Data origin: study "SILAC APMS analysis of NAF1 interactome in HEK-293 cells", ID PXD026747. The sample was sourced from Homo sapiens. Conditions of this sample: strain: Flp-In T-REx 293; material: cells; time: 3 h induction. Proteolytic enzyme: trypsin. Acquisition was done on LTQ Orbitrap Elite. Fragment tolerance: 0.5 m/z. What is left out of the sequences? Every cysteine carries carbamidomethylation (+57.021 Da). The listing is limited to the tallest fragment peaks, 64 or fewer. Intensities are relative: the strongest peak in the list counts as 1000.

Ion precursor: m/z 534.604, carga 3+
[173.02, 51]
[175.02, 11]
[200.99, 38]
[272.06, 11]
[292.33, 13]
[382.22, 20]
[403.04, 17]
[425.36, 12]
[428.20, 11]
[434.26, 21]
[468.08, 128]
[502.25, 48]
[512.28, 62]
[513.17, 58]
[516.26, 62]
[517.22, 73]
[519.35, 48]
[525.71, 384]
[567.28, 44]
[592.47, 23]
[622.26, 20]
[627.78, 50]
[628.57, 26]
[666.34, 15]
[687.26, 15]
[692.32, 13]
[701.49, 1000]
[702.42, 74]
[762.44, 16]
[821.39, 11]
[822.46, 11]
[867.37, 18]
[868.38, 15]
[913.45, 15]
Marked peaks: {"592.47": "y9++", "627.78": "y10++ +A", "701.49": "y11++ +F", "468.08": "y11+++", "200.99": "b2 +TV", "434.26": "b8-H2O++", "173.02": "a2"}
Sequence: TVFAEHISDECK(+4)R(+6) - 40%